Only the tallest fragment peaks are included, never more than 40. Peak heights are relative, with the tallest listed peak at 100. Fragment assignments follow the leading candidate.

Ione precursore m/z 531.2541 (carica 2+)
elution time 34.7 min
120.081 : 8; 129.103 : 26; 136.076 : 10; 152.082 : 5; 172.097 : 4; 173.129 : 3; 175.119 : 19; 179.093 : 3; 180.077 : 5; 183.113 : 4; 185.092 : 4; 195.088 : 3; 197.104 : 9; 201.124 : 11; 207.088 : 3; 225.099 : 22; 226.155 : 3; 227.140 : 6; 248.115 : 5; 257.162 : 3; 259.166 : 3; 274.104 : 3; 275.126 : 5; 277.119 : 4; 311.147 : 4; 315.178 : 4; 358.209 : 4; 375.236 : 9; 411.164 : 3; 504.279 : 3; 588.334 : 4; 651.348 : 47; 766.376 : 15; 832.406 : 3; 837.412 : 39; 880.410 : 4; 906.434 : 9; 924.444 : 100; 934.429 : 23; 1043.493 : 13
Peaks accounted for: y(1)+ (175.119), y(3)+ (375.236), y(4)+ (504.279), y(5)+ (651.348), y(6)+ (766.376), y(7)+ (837.412), y(8)+ (924.444), b(2)+ (225.099), b(4)+ (411.164), y(2)-NH3+ (257.162), y(3)-NH3+ (358.209), y(8)-H2O+ (906.434), b(2)-H2O+ (207.088), a(2)+ (197.104), int(TV-CO) (173.129), int(TV-H2O) (183.113), int(TV) (201.124), int(SAD) (274.104), int(FE) (277.119), F immonium (120.081)
Call: HSADFETVR
Reliability: 0.99
Also possible: none close
Mods: none | Molecular formula: C45H68N14O16 | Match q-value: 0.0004 | Residues whose order the peaks leave open: T7-V8

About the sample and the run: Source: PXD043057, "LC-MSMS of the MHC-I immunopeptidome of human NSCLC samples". The sample is from Homo sapiens. The sample: material: lung tumor tissue; clinical group: non-small cell lung carcinoma; extract: MHC class I immunoprecipitation (W6/32), eluted peptides. Which protease was used? None; the peptides were measured undigested. Measurements were performed with orbitrap as the instrument.